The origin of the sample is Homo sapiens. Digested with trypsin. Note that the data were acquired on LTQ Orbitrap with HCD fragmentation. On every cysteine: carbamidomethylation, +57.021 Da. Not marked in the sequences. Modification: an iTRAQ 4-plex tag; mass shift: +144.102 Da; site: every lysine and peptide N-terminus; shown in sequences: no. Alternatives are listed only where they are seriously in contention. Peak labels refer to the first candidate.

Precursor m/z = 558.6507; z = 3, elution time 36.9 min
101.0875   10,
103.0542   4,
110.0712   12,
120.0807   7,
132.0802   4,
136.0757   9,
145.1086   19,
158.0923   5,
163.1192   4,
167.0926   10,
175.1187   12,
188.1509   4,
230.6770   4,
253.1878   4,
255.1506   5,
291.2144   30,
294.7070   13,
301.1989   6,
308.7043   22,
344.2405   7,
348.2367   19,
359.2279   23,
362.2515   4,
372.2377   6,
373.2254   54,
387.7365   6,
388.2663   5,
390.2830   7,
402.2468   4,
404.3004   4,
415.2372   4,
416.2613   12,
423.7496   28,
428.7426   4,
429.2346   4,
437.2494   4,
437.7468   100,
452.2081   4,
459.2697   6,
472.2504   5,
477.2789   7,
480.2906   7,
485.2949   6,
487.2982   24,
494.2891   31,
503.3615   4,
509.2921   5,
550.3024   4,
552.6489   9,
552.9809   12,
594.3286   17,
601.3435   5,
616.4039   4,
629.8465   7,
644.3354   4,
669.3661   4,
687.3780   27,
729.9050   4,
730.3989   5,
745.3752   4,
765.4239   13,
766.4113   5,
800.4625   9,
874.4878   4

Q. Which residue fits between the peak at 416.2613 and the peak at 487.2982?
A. Spacing 71.0369 -> alanine (A), residue mass 71.0371.

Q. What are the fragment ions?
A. y1 (175.1187), y3 (416.2613), y4 (487.2982), y6 (687.3780), y7 (800.4625), y11 2+ (729.9050), b3 (616.4039), b3 2+ (308.7043), b4 2+ (373.2254), b5 (874.4878), b5 2+ (437.7468), b6 2+ (494.2891), b8 2+ (594.3286), b9 2+ (629.8465), y1-NH3 (158.0923), y6-H2O (669.3661), b5-H2O 2+ (428.7426), b5-NH3 2+ (429.2346), b7-NH3 2+ (550.3024), a1 (188.1509), precursor-H2O 3+ (552.6489), precursor-NH3 3+ (552.9809), cleaved tag (145.1086)

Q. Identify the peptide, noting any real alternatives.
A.
- AKQEELEAALQR (99%)